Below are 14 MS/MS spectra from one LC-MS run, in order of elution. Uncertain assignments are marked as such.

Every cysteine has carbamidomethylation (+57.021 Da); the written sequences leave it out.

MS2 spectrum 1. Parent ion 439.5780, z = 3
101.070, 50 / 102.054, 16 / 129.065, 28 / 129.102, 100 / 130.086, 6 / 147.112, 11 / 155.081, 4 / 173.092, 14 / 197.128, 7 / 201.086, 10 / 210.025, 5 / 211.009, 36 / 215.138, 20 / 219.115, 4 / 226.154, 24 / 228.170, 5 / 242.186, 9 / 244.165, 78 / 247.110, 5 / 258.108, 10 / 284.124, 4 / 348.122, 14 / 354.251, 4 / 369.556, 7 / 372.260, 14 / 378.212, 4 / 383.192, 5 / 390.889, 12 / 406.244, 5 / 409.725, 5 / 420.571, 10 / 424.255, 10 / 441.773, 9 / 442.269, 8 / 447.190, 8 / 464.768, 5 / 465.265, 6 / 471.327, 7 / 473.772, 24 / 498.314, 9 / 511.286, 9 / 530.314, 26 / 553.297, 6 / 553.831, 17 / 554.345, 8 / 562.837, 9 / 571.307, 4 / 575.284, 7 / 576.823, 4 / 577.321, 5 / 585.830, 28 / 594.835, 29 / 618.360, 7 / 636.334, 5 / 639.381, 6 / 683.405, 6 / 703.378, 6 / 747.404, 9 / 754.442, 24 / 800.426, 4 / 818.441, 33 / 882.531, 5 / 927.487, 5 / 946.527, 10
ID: GAELKAEM[Oxidation]VKPK
Match confidence: 0.99
Next best: none in contention
Error: -3.6 ppm
Protein match: Hydrogenase maturation factor HypA (hypA, Q6M0H0)
Ions assigned: 147.112 (y1) | 244.165 (y2) | 372.260 (y3) | 471.327 (y4) | 618.360 (y5) | 747.404 (y6) | 818.441 (y7) | 409.725 (y7^2) | 946.527 (y8) | 473.772 (y8^2) | 530.314 (y9^2) | 594.835 (y10^2) | 420.571 (y11^3) | 129.065 (b2) | 258.108 (b3) | 129.102 (y1-H2O) | 130.086 (y1-NH3) | 226.154 (y2-H2O) | 354.251 (y3-H2O) | 683.405 (y6-CH4SO) | 754.442 (y7-CH4SO) | 800.426 (y7-H2O) | 441.773 (y8-CH4SO^2) | 464.768 (y8-H2O^2) | 498.314 (y9-CH4SO^2) | 562.837 (y10-CH4SO^2) | 585.830 (y10-H2O^2) | 553.297 (b6-NH3) | 101.070 (a2) | 173.092 (internal AE-CO) | 201.086 (internal AE) | 219.115 (internal M[Oxidation]V-CO) | 228.170 (internal VK) | 242.186 (internal LK) | 247.110 (internal M[Oxidation]V) | 348.122 (internal AEM[Oxidation]) | 447.190 (internal AEM[Oxidation]V) | 102.054 (immonium E) | 465.265 (y8-H2O^2 iso1)

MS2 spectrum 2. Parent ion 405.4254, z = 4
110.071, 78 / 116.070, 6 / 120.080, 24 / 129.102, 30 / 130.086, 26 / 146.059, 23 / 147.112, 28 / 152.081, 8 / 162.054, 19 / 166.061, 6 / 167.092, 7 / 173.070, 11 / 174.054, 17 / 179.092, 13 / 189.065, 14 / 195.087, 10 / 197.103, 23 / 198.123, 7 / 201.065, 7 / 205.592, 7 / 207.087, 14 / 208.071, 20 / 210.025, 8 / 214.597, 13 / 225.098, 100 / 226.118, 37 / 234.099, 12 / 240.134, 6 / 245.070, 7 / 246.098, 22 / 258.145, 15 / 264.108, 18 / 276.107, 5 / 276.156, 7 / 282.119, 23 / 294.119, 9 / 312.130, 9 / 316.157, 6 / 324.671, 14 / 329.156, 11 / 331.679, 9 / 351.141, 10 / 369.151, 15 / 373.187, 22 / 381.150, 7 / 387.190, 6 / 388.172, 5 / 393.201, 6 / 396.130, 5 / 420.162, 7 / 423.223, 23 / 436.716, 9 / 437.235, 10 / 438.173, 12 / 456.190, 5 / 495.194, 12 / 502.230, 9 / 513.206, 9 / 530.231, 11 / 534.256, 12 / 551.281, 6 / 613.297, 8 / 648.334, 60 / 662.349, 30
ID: no peptide assigned

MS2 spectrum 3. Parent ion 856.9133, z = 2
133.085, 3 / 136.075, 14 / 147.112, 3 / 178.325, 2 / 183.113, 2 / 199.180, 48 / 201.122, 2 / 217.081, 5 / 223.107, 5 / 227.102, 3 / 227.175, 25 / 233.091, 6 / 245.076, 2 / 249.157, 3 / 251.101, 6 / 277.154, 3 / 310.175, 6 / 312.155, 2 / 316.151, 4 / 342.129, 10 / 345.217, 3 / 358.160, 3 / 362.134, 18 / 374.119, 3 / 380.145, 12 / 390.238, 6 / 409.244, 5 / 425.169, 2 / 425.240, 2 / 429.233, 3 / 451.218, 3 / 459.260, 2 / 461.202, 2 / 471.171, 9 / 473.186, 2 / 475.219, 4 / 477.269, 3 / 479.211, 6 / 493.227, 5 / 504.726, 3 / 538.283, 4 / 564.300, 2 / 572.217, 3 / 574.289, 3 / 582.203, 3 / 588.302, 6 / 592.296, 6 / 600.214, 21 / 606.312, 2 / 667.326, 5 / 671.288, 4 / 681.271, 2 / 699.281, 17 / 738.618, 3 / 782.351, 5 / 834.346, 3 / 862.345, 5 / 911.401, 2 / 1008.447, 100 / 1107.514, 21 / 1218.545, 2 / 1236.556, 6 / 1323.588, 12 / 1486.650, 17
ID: IIYSEVPEDEEVYK
Match confidence: 0.99
Next best: none in contention
Error: -4.2 ppm
Ions assigned: 147.112 (y1) | 310.175 (y2) | 409.244 (y3) | 538.283 (y4) | 667.326 (y5) | 782.351 (y6) | 911.401 (y7) | 1008.447 (y8) | 504.726 (y8^2) | 1107.514 (y9) | 1236.556 (y10) | 1323.588 (y11) | 1486.650 (y12) | 227.175 (b2) | 390.238 (b3) | 477.269 (b4) | 606.312 (b5) | 1218.545 (y10-H2O) | 459.260 (b4-H2O) | 588.302 (b5-H2O) | 199.180 (a2) | 217.081 (internal SE) | 223.107 (internal YS-CO) | 227.102 (internal PE) | 233.091 (internal YS-H2O) | 245.076 (internal ED) | 249.157 (internal IY-CO) | 251.101 (internal YS) | 277.154 (internal IY) | 316.151 (internal SEV) | 342.129 (internal PED) | 358.160 (internal EEV) | 362.134 (internal YSE-H2O) | 374.119 (internal EDE) | 380.145 (internal YSE) | 471.171 (internal PEDE) | 473.186 (internal DEEV) | 479.211 (internal YSEV) | 493.227 (internal IYSE) | 600.214 (internal PEDEE) | 699.281 (internal PEDEEV) | 136.075 (immonium Y)

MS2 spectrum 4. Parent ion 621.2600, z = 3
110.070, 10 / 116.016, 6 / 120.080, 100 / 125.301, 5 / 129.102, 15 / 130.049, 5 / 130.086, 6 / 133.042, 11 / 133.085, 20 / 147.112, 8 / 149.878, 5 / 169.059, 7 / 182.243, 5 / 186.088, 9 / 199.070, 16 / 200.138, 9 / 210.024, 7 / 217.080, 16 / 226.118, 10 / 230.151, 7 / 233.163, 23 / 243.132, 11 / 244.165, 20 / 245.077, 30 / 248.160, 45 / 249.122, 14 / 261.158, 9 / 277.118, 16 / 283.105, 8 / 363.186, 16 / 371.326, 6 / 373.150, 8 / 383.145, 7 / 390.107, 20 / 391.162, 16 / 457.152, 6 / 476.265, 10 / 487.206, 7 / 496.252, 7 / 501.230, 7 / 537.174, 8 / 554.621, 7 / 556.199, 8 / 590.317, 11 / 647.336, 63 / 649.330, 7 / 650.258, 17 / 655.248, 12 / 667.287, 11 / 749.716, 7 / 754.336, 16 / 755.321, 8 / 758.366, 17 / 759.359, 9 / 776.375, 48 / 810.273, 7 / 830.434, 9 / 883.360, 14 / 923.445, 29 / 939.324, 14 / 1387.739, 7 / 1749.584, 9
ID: IFCNDCEFEGNLDTK
Match confidence: 0.99
Next best: none in contention
Error: -4.1 ppm
Protein match: Hydrogenase maturation factor HypA (hypA, Q6M0H0)
Ions assigned: 147.112 (y1) | 248.160 (y2) | 363.186 (y3) | 476.265 (y4) | 590.317 (y5) | 647.336 (y6) | 776.375 (y7) | 923.445 (y8) | 261.158 (b2) | 650.258 (b5) | 939.324 (b7) | 129.102 (y1-H2O) | 130.086 (y1-NH3) | 230.151 (y2-H2O) | 758.366 (y7-H2O) | 233.163 (a2) | 199.070 (internal DT-H2O) | 217.080 (internal DT) | 249.122 (internal EF-CO) | 277.118 (internal EF) | 390.107 (internal CND) | 537.174 (internal FCND) | 120.080 (immonium F) | 133.042 (immonium C(cam))

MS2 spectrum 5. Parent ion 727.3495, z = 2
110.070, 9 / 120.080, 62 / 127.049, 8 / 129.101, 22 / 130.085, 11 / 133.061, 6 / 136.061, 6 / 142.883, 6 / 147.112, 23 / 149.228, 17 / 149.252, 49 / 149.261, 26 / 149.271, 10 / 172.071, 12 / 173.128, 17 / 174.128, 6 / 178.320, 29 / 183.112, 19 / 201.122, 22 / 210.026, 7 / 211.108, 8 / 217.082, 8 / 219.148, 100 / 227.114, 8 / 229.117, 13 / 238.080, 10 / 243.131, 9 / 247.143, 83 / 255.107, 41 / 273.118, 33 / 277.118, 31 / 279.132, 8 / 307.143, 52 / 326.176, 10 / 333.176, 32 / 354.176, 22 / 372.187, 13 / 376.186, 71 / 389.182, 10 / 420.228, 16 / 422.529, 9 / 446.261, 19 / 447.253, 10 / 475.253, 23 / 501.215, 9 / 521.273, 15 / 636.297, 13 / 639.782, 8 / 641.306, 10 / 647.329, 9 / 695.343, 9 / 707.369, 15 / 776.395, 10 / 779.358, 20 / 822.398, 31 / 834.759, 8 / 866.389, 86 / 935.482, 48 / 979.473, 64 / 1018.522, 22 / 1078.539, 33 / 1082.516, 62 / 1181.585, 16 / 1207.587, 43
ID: GNTVM[Oxidation]IDNFLGEK
Match confidence: 0.99
Next best: none in contention
Error: -5.1 ppm
Protein match: Large ribosomal subunit protein uL6 (rpl6, Q6LXD7)
Ions assigned: 147.112 (y1) | 333.176 (y3) | 446.261 (y4) | 707.369 (y6) | 822.398 (y7) | 935.482 (y8) | 1082.516 (y9) | 1181.585 (y10) | 172.071 (b2) | 273.118 (b3) | 372.187 (b4) | 129.101 (y1-H2O) | 130.085 (y1-NH3) | 1018.522 (y9-CH4SO) | 255.107 (b3-H2O) | 354.176 (b4-H2O) | 501.215 (b5-H2O) | 120.080 (immonium F)

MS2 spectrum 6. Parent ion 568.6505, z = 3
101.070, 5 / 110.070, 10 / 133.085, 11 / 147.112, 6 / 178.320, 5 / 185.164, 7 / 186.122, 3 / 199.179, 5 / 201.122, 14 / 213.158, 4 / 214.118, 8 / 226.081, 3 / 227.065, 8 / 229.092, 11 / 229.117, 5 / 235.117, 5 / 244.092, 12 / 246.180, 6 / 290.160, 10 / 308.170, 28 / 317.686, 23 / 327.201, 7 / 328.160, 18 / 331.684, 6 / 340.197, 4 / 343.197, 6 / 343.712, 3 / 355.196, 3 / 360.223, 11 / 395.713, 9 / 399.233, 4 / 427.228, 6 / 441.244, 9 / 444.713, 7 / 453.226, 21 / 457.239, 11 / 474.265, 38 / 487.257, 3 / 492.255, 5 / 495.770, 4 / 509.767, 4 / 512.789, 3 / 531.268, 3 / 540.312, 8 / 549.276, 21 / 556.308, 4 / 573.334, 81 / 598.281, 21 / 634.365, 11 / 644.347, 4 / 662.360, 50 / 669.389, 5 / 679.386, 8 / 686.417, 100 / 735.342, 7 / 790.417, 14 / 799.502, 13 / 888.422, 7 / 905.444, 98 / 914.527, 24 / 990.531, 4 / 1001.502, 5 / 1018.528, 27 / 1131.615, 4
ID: GLHPSGLQDILVNNVK
Match confidence: 0.99
Next best: none in contention
Error: -4.1 ppm
Protein match: Large ribosomal subunit protein eL32 (rpl32e, Q6LXD6)
Ions assigned: 147.112 (y1) | 246.180 (y2) | 360.223 (y3) | 474.265 (y4) | 573.334 (y5) | 686.417 (y6) | 343.712 (y6^2) | 799.502 (y7) | 914.527 (y8) | 308.170 (b3) | 492.255 (b5) | 549.276 (b6) | 662.360 (b7) | 331.684 (b7^2) | 790.417 (b8) | 395.713 (b8^2) | 905.444 (b9) | 453.226 (b9^2) | 1018.528 (b10) | 509.767 (b10^2) | 1131.615 (b11) | 343.197 (y3-NH3) | 457.239 (y4-NH3) | 556.308 (y5-NH3) | 669.389 (y6-NH3) | 512.789 (y9-H2O^2) | 290.160 (b3-H2O) | 531.268 (b6-H2O) | 644.347 (b7-H2O) | 888.422 (b9-NH3) | 444.713 (b9-NH3^2) | 1001.502 (b10-NH3) | 634.365 (a7) | 990.531 (a10) | 185.164 (internal LV-CO) | 186.122 (internal VN-CO) | 201.122 (internal DI-CO) | 213.158 (internal LV) | 214.118 (internal VN) | 229.092 (internal NN) | 229.117 (internal DI) | 235.117 (internal HP) | 244.092 (internal QD) | 327.201 (internal LVN) | 328.160 (internal VNN) | 355.196 (internal PSGL) | 427.228 (internal VNNV) | 441.244 (internal LVNN) | 598.281 (internal PSGLQD) | 101.070 (immonium Q) | 110.070 (immonium H)

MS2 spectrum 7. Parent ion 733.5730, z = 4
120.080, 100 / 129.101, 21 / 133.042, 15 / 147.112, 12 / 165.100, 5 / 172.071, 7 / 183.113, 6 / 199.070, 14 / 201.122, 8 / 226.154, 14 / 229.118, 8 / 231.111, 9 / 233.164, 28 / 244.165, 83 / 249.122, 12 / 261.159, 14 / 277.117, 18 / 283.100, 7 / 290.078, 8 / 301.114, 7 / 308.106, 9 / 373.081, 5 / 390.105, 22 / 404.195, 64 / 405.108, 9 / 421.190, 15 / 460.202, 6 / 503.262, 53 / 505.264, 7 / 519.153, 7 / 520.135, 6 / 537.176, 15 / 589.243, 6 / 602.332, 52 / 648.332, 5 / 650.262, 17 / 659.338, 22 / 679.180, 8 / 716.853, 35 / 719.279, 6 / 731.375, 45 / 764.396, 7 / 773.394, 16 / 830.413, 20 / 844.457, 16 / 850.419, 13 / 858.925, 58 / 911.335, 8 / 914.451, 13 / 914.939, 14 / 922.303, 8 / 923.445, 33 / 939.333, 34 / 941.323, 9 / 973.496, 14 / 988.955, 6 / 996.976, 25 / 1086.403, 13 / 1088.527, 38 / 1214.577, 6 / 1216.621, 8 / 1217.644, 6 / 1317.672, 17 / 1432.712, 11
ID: IFCNDCEFEGNLDTKDELEVVCPK
Match confidence: 0.99
Next best: none in contention
Error: -4.9 ppm
Protein match: Hydrogenase maturation factor HypA (hypA, Q6M0H0)
Ions assigned: 147.112 (y1) | 244.165 (y2) | 404.195 (y3) | 503.262 (y4) | 602.332 (y5) | 731.375 (y6) | 844.457 (y7) | 973.496 (y8) | 1088.527 (y9) | 1216.621 (y10) | 1317.672 (y11) | 659.338 (y11^2) | 716.853 (y12^2) | 773.394 (y13^2) | 830.413 (y14^2) | 858.925 (y15^2) | 923.445 (y16^2) | 996.976 (y17^2) | 261.159 (b2) | 421.190 (b3) | 650.262 (b5) | 939.333 (b7) | 1086.403 (b8) | 129.101 (y1-H2O) | 226.154 (y2-H2O) | 764.396 (y13-H2O^2) | 850.419 (y15-NH3^2) | 914.451 (y16-H2O^2) | 914.939 (y16-NH3^2) | 922.303 (b7-NH3) | 233.164 (a2) | 911.335 (a7) | 172.071 (internal GN) | 201.122 (internal LD-CO) | 229.118 (internal LD) | 249.122 (internal EF-CO) | 277.117 (internal EF) | 290.078 (internal CE) | 301.114 (internal EGN) | 308.106 (internal FC) | 390.105 (internal CND) | 405.108 (internal DCE) | 460.202 (internal DTKD) | 519.153 (internal NDCE) | 537.176 (internal FCND) | 120.080 (immonium F) | 133.042 (immonium C(cam))

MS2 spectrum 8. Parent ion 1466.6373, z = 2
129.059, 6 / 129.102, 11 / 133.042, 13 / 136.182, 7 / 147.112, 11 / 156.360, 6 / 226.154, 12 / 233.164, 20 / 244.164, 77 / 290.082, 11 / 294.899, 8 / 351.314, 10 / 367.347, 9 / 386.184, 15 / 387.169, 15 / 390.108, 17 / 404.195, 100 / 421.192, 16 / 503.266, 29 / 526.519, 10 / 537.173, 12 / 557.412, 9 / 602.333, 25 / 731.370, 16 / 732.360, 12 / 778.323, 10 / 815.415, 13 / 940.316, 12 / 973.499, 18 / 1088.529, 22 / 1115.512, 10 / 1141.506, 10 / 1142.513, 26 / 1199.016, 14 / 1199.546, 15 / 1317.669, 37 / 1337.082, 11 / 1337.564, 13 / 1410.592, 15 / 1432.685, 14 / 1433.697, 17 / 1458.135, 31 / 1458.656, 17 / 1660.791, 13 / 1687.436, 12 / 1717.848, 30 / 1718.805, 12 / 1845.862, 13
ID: IFCNDCEFEGNLDTKDELEVVCPK picked at isotope +1
Match confidence: 0.55
Next best: IFCNDCEFEGDLDTKDELEVVCPK (0.35)
Ions assigned (first sequence): 147.112 (y1) | 244.164 (y2) | 404.195 (y3) | 503.266 (y4) | 602.333 (y5) | 731.370 (y6) | 973.499 (y8) | 1088.529 (y9) | 1317.669 (y11) | 1432.685 (y12) | 1845.862 (y16) | 1141.506 (y19^2) | 1199.016 (y20^2) | 421.192 (b3) | 129.102 (y1-H2O) | 226.154 (y2-H2O) | 386.184 (y3-H2O) | 387.169 (y3-NH3) | 233.164 (a2) | 390.108 (internal CND) | 537.173 (internal FCND) | 133.042 (immonium C(cam)) | 1433.697 (y12 iso1)

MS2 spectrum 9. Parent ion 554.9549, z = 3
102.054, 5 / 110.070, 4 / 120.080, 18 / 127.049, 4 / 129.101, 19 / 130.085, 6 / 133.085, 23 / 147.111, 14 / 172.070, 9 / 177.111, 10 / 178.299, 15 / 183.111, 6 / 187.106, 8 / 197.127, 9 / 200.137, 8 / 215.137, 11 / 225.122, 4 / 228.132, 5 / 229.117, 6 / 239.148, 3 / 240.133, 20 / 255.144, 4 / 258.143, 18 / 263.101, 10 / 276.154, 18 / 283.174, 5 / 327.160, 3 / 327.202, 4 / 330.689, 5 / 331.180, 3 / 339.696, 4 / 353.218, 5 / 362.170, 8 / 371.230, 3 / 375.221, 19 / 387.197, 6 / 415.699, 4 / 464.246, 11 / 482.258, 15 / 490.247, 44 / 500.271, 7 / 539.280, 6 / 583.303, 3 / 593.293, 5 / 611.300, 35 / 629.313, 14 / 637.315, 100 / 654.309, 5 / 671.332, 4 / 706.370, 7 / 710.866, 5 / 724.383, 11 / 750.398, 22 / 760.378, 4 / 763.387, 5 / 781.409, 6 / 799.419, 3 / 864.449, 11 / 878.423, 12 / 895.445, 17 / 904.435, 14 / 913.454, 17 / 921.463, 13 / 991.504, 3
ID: ELKEELGNIFDVEK
Match confidence: 0.99
Next best: none in contention
Error: -5.0 ppm
Ions assigned: 147.111 (y1) | 276.154 (y2) | 375.221 (y3) | 490.247 (y4) | 637.315 (y5) | 750.398 (y6) | 864.449 (y7) | 921.463 (y8) | 710.866 (y12^2) | 371.230 (b3) | 500.271 (b4) | 629.313 (b5) | 799.419 (b7) | 913.454 (b8) | 129.101 (y1-H2O) | 130.085 (y1-NH3) | 258.143 (y2-H2O) | 904.435 (y8-NH3) | 225.122 (b2-H2O) | 353.218 (b3-H2O) | 177.111 (b3-H2O^2) | 482.258 (b4-H2O) | 611.300 (b5-H2O) | 724.383 (b6-H2O) | 781.409 (b7-H2O) | 895.445 (b8-H2O) | 102.054 (a1) | 215.137 (a2) | 172.070 (internal GN) | 200.137 (internal NI-CO) | 228.132 (internal NI) | 229.117 (internal VE) | 263.101 (internal FD) | 362.170 (internal FDV) | 120.080 (immonium F)

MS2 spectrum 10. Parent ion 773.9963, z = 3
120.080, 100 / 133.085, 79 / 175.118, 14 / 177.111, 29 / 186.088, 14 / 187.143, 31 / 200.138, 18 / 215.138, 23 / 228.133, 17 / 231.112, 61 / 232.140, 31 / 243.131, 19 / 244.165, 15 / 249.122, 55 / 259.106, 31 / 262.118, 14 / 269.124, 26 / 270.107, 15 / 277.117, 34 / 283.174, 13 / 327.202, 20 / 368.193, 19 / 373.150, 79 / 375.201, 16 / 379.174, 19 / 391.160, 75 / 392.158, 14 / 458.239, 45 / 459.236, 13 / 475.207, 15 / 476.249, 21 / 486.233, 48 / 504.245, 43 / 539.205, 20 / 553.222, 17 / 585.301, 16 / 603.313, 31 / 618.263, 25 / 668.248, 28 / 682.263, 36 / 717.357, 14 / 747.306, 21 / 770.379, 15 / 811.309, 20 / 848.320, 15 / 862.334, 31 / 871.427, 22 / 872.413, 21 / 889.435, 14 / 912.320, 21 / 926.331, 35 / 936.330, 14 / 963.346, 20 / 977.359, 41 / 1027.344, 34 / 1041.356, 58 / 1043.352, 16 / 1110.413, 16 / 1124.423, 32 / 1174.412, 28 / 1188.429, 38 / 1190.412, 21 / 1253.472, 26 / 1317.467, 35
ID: not identified

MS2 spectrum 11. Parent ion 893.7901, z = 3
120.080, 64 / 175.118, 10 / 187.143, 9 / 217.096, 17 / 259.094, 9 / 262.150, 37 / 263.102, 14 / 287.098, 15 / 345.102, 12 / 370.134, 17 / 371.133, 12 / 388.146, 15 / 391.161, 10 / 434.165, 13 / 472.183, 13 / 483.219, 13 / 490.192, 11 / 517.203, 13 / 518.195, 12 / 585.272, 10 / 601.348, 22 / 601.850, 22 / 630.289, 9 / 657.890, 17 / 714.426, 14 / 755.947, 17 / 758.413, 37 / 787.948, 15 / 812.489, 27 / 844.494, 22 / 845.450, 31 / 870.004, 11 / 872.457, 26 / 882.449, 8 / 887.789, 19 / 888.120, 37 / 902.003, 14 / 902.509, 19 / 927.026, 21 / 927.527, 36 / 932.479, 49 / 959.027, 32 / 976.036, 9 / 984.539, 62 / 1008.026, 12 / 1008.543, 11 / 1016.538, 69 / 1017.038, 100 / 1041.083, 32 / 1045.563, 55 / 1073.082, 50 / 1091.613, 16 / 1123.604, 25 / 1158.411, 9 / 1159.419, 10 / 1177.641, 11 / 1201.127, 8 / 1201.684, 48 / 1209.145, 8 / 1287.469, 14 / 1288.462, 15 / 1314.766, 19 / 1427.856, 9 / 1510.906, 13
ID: none found

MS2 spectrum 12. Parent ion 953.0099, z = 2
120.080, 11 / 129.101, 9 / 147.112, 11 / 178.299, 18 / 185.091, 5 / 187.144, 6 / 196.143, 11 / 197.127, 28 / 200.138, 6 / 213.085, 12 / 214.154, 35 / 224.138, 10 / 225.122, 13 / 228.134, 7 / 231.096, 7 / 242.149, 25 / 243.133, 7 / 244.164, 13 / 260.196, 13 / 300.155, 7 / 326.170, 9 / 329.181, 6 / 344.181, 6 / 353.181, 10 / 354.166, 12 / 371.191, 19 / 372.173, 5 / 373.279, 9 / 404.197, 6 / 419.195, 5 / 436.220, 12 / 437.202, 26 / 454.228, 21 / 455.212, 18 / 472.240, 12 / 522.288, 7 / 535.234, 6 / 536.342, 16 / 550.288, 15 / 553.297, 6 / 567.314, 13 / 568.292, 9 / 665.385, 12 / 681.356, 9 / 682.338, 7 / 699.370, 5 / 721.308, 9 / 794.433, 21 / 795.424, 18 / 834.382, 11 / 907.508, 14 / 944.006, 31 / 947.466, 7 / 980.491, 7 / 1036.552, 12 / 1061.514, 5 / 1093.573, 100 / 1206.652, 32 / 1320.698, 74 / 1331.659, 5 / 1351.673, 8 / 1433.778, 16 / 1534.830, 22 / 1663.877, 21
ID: QLETINIGELEEYILK
Match confidence: 0.99
Next best: none in contention
Error: -4.7 ppm
Protein match: Large ribosomal subunit protein uL15 (rpl15, Q6LXD1)
Ions assigned: 147.112 (y1) | 260.196 (y2) | 373.279 (y3) | 536.342 (y4) | 665.385 (y5) | 794.433 (y6) | 907.508 (y7) | 1036.552 (y8) | 1093.573 (y9) | 1206.652 (y10) | 1320.698 (y11) | 1433.778 (y12) | 1534.830 (y13) | 1663.877 (y14) | 242.149 (b2) | 371.191 (b3) | 472.240 (b4) | 699.370 (b6) | 129.101 (y1-H2O) | 224.138 (b2-H2O) | 225.122 (b2-NH3) | 353.181 (b3-H2O) | 354.166 (b3-NH3) | 454.228 (b4-H2O) | 455.212 (b4-NH3) | 567.314 (b5-H2O) | 568.292 (b5-NH3) | 681.356 (b6-H2O) | 682.338 (b6-NH3) | 795.424 (b7-NH3) | 980.491 (b9-H2O) | 1351.673 (b12-H2O) | 214.154 (a2) | 944.006 (prec-H2O^2) | 200.138 (internal IN-CO) | 213.085 (internal ET-H2O) | 228.134 (internal IN) | 231.096 (internal ET) | 243.133 (internal LE) | 300.155 (internal IGE) | 326.170 (internal LET-H2O) | 329.181 (internal TIN) | 344.181 (internal LET) | 372.173 (internal ELE) | 535.234 (internal LEEY)

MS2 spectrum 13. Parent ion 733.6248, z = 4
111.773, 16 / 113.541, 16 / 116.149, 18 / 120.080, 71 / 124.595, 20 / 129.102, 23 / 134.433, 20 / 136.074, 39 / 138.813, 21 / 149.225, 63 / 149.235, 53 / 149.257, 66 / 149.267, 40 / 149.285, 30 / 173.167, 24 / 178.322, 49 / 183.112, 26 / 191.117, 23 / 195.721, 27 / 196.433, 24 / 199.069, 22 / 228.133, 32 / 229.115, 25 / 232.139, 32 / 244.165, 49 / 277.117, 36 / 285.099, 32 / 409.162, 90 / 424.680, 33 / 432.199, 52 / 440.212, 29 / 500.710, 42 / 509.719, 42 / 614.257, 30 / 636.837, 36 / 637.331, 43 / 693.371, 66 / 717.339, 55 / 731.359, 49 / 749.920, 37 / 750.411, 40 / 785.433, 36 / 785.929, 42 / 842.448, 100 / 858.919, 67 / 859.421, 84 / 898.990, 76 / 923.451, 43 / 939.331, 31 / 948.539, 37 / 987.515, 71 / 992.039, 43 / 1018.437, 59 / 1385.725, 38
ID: M[Oxidation]HELSYATSVLNAILDAVKQQEELGR
Match confidence: 0.99
Next best: none in contention
Error: -3.6 ppm
Protein match: Hydrogenase maturation factor HypA (hypA, Q6M0H0)
Ions assigned: 232.139 (y2) | 731.359 (y6) | 859.421 (y7) | 987.515 (y8) | 1385.725 (y12) | 693.371 (y12^2) | 749.920 (y13^2) | 785.433 (y14^2) | 842.448 (y15^2) | 898.990 (y16^2) | 992.039 (y18^2) | 285.099 (b2) | 614.257 (b5) | 424.680 (b7^2) | 717.339 (b13^2) | 923.451 (b17^2) | 1018.437 (b9-H2O) | 509.719 (b9-H2O^2) | 228.133 (internal LN) | 229.115 (internal LD) | 136.074 (immonium Y) | 785.929 (y14^2 iso1)

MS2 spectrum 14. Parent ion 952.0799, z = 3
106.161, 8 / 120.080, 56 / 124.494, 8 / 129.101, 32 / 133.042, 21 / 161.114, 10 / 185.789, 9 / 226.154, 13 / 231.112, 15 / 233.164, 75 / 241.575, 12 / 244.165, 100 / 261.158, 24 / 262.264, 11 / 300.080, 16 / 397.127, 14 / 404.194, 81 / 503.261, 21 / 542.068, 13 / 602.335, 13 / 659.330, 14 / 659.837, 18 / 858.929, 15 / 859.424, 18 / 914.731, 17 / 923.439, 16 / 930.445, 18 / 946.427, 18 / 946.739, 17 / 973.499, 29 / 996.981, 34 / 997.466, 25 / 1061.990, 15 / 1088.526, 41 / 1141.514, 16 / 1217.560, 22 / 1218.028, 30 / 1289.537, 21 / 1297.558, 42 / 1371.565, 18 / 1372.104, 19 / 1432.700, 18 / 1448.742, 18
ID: not identified

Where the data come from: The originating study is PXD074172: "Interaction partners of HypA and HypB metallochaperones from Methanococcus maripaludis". Sample organism: Methanococcus maripaludis. The study identifies proteins that interact with the nickel metallochaperones HypA and HypB in the methanogen Methanococcus maripaludis. Strep-tagged HypA or HypB was overexpressed in M. maripaludis and affinity purified, and co-purifying proteins were identified by LC-MS/MS. Experimental condition: material: Strep-Tactin affinity-purified protein complexes. The sample was digested using trypsin. The measurements were made on Orbitrap Fusion Lumos.